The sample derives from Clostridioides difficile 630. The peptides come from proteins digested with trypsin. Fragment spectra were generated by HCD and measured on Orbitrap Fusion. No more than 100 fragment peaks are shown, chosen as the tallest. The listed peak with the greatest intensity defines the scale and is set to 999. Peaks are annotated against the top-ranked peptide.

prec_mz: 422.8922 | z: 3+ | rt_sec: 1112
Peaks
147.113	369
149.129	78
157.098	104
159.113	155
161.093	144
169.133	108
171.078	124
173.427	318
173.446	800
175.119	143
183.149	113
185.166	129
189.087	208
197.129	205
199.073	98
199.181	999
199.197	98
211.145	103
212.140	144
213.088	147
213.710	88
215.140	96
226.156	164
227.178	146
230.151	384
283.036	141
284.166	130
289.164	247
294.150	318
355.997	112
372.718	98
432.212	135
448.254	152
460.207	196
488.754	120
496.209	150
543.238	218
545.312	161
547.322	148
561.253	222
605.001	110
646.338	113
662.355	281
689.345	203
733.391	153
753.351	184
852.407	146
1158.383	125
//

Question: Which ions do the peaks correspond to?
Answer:
147.113,y1
294.150,y2
496.209,y4
753.351,y6
852.407,y7
227.178,b2
230.151,y2-CH4SO
432.212,y4-CH4SO
561.253,y5-CH4SO
689.345,y6-CH4SO
199.181,a2
460.207,internal-KESD

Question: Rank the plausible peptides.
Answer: LITSVKESDM[Oxidation]K (prob. 0.99)

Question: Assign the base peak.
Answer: For m/z 199.181, the assignment is a2: the first 2 residues (LI), charge 1+, minus CO.

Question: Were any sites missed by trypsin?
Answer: 1 (after K6).